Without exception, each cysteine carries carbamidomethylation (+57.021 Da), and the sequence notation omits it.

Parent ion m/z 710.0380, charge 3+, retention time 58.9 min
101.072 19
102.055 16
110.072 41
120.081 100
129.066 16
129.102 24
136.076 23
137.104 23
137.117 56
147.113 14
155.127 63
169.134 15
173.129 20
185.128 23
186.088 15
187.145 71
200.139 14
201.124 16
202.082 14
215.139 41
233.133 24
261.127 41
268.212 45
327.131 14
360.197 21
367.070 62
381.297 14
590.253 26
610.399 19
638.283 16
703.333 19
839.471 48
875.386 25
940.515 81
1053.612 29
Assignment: M[Oxidation]LVDDIGDVTITNDGATILK[Label:13C(6)15N(2)], probability 0.99
Mods: oxidation on M1 and a heavy SILAC label on K20
Elemental formula: C84[13C]6H154N20[15N]2O34S
Calculated mass: 2127.0861 Da
Precursor error: +2.9 ppm
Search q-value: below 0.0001
Identified fragments: 155.13: y1, 268.21: y2, 381.30: y3, 610.40: y6, 839.47: y8, 940.52: y9, 1053.61: y10, 261.13: b2, 360.20: b3, 590.25: b5, 703.33: b6, 875.39: b8, 137.12: y1-H2O, 233.13: a2, 101.07: int. GA-CO, 129.07: int. GA, 173.13: int. VT-CO, 187.15: int. TI-CO, 201.12: int. VT, 215.14: int. TI

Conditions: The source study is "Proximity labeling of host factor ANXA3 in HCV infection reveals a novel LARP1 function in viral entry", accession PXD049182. Sample details: organism: Homo sapiens; hepatitis C virus; strain: Huh7.5; material: cell lysate streptavidin pull-down; extract: biotinylated proteins, streptavidin enrichment, in-gel trypsin digest. For digestion, trypsin was used. The mass spectrometer used was Q Exactive, with HCD as the fragmentation method.